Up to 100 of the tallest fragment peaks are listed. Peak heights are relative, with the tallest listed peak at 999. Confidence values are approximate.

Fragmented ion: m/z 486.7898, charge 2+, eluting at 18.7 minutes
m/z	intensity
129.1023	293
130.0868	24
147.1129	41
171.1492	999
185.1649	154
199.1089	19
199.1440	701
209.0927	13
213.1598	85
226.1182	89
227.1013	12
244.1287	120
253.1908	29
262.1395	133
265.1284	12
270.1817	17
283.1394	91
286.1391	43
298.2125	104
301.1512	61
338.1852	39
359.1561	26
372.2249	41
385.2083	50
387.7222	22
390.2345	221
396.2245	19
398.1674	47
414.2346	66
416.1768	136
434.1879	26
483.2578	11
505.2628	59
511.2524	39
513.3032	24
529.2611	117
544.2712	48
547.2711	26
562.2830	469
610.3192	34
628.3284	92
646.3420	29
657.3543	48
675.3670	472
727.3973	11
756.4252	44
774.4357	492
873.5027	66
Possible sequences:
* VVVLGDKDK | secure
Chemical formula: C43H77N11O14
Calculated mass: 971.5651 Da
Precursor error: -0.1 ppm
Intensity explained: 87%
Bonds covered: 8 of 8
Order not shown by the fragments: none
Assignments: 129.1023 y1-H2O | 130.0868 y1-NH3 | 147.1129 y1 | 171.1492 a2 | 185.1649 int(VL-CO) | 199.1440 b2 | 213.1598 int(VL) | 244.1287 y2-H2O | 262.1395 y2 | 270.1817 int(VLG) | 286.1391 int(LGD) | 298.2125 b3 | 301.1512 int(GDK) | 338.1852 y6^2+ | 359.1561 int(DKD) | 372.2249 y3-H2O | 385.2083 int(VLGD) | 387.7222 y7^2+ | 390.2345 y3 | 414.2346 int(LGDK) | 416.1768 int(GDKD) | 505.2628 y4 | 544.2712 y5-H2O | 562.2830 y5 | 657.3543 y6-H2O | 675.3670 y6 | 756.4252 y7-H2O | 774.4357 y7 | 873.5027 y8

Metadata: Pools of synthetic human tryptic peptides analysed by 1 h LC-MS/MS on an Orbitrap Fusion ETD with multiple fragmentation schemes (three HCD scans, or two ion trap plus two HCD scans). The sample: run type: standard. Fragmentation was done with HCD. Source: synthetic peptides.